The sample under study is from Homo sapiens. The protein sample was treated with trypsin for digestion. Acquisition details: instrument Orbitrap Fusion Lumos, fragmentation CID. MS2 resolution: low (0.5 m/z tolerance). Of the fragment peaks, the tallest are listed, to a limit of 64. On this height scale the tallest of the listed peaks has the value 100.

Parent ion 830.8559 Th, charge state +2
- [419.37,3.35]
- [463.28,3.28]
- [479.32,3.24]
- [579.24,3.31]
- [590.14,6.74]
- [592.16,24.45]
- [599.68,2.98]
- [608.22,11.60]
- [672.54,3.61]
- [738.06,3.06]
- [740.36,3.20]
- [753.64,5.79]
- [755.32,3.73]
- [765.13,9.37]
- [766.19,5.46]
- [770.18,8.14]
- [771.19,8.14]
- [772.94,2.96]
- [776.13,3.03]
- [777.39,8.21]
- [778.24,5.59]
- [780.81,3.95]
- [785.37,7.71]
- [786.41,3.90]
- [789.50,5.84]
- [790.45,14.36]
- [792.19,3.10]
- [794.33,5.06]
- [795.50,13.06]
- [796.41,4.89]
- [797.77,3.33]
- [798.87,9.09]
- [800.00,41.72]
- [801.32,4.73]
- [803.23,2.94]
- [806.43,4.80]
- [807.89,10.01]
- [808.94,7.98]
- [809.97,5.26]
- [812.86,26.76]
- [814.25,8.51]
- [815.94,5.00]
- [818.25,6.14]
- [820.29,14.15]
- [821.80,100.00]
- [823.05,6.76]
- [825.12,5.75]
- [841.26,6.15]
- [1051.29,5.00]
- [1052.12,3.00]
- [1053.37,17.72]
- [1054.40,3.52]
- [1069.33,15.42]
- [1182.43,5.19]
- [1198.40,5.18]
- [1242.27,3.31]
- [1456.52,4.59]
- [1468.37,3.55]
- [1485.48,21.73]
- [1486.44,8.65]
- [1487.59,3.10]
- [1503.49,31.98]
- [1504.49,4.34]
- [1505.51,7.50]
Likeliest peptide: [TMTpro]-NC[Carbamidomethyl]M[Oxidation]DIDEC[Carbamidomethyl]QR
Reliability: 0.98
Chemical formula: C57[13C]7H106N18[15N]2O25S3; Error: -0.2 ppm; Matched intensity: 31%; Bond coverage: 5 of 9; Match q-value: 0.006; Organism: Homo sapiens; Measured neutral mass: 1659.697 Da; Order taken from the database: M3-D4, I5-D6, C8-R10
Marked peaks: 463.28 y3, 579.24 b2, 592.16 y4, 803.23 y6-NH3, 820.29 y6, 821.80 p-H2O++, 841.26 b4, 1051.29 b6-H2O, 1052.12 b6-H2O isotope, 1069.33 b6, 1198.40 b7, 1242.27 y9, 1468.37 b9-H2O